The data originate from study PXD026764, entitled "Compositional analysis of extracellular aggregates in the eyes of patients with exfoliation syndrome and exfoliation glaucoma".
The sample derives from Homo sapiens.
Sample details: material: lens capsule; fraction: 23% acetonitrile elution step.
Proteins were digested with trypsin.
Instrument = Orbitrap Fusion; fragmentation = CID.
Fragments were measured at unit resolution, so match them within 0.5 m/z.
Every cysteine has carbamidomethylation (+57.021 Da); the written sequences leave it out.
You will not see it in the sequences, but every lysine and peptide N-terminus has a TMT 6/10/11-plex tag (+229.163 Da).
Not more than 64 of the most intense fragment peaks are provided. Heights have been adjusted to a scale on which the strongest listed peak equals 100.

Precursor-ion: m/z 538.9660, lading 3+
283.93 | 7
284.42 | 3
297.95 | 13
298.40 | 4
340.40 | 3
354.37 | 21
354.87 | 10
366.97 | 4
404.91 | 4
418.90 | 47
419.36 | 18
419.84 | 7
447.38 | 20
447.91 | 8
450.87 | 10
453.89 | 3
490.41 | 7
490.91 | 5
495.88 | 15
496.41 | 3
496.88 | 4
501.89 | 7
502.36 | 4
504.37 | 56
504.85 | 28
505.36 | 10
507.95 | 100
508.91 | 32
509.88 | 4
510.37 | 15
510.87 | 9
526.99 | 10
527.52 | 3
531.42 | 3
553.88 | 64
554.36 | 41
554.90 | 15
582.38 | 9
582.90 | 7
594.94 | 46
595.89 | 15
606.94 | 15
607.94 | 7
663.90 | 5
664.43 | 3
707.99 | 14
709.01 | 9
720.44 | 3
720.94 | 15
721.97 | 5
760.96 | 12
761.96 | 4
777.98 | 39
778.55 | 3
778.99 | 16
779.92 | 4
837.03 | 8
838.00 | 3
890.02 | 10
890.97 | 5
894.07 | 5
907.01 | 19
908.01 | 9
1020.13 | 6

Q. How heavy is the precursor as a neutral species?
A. With 1.00728 as the proton mass, (m/z − 1.00728) × 3 = 1613.876 Da.

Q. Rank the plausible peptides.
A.
1. HEVLEGNVGYLR - 0.99

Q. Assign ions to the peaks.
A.
450.87	y3 +YLR
507.95	y4 +G
606.94	y5 +V
720.94	y6 +N
777.98	y7 +G
907.01	y8 +E
453.89	y8 2+
1020.13	y9 +L
510.37	y9 2+
366.97	b1 +H
495.88	b2 +E
594.94	b3 +V
297.95	b3 2+
707.99	b4 +L
354.37	b4 2+
837.03	b5 +E
418.90	b5 2+
894.07	b6 +G
447.38	b6 2+
504.37	b7 2+ +N
553.88	b8 2+ +V
582.38	b9 2+ +G
663.90	b10 2+ +Y
720.44	b11 2+ +L
490.91	y4-NH3
890.02	y8-NH3
508.91	y4 M+1
595.89	b3 M+1
607.94	y5 M+1
721.97	y6 M+1
838.00	b5 M+1
890.97	y8-NH3 M+1
908.01	y8 M+1

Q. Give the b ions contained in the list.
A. b1, b2, b3, b4, b5, b6, b7, b8, b9, b10 and b11.

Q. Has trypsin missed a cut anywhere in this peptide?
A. No missed sites.

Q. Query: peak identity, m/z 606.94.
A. The peak at m/z 606.94 is y5: the last 5 residues (VGYLR), charge 1+.

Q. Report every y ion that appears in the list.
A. y3, y4, y5, y6, y7, y8 and y9.